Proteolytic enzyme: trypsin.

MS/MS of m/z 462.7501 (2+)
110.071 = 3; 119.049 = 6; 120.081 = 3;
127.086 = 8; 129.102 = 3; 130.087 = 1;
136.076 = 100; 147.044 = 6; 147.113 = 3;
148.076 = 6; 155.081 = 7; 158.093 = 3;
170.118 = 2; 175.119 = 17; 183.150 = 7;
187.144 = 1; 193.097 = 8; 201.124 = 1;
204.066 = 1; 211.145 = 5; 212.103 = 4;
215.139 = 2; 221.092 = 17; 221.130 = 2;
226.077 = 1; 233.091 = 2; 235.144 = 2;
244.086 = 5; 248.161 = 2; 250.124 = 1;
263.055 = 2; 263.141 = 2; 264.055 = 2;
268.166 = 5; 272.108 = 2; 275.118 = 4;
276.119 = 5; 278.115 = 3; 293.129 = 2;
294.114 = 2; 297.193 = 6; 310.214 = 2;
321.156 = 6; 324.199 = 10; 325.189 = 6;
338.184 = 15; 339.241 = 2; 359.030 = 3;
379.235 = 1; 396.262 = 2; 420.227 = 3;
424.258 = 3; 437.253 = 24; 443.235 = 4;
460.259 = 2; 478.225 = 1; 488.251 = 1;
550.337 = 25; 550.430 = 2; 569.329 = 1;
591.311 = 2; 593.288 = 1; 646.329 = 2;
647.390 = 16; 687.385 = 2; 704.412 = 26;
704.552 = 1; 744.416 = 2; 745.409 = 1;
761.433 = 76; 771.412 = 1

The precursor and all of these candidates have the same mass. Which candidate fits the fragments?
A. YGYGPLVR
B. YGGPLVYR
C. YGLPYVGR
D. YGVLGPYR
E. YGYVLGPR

(B)
Match counts for b and y ions: 4 for A, 11 for B, 4 for C, 5 for D and 4 for E.

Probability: 99%
Annotation:
m/z 127.086: internal GP-CO
m/z 136.076: immonium Y
m/z 155.081: internal GP
m/z 158.093: y1-NH3
m/z 175.119: y1
m/z 183.150: internal PL-CO
m/z 193.097: a2
m/z 211.145: internal PL
m/z 212.103: internal GGP
m/z 221.092: b2
m/z 235.144: internal VY-CO
m/z 263.141: internal VY
m/z 268.166: internal GPL
m/z 278.115: b3
m/z 310.214: internal PLV
m/z 321.156: y2-NH3
m/z 324.199: y5 2+
m/z 325.189: internal GGPL
m/z 338.184: y2
m/z 420.227: y3-NH3
m/z 437.253: y3
m/z 460.259: a5
m/z 488.251: b5
m/z 550.337: y4
m/z 647.390: y5
m/z 687.385: y6-NH3
m/z 704.412: y6
m/z 761.433: y7